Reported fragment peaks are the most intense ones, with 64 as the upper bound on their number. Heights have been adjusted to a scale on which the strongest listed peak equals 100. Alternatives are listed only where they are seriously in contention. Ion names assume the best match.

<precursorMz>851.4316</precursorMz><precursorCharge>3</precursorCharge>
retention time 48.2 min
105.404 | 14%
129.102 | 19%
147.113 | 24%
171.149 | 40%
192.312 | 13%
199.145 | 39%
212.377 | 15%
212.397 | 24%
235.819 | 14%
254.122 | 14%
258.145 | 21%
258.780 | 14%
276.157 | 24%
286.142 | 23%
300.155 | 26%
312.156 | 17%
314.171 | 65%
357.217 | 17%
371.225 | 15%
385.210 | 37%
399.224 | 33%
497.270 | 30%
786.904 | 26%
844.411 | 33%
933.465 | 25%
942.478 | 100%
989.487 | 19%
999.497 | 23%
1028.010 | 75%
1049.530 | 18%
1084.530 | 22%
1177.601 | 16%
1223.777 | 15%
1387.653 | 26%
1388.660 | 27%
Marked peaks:
129.102: y(1)-H2O
147.113: y(1)
171.149: a(2)
199.145: b(2)
258.145: y(2)-H2O
276.157: y(2)
286.142: VDA internal
300.155: DAL internal
312.156: PVD internal
314.171: b(3)
357.217: y(3)-H2O
385.210: b(4)
399.224: VDAL internal
786.904: y(15)++
844.411: y(16)++
933.465: y(18)-H2O++
942.478: y(18)++
999.497: y(19)++
1028.010: y(20)++
1084.530: y(21)++
Ranking:
  VVDALGNPVDGK[Carbamidomethyl]GPLGNTETDAVEK - 15%
  VVDALGNPVDGKGPLGNTETD[Carbamidomethyl]AVEK - 10%
  VVDALGNPVDGKGPLGNTE[Carbamidomethyl]TDAVEK - 10%
The site of the modification is ambiguous.
Precursor neutral mass: 2551.273 Da

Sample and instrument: Enzyme: trypsin.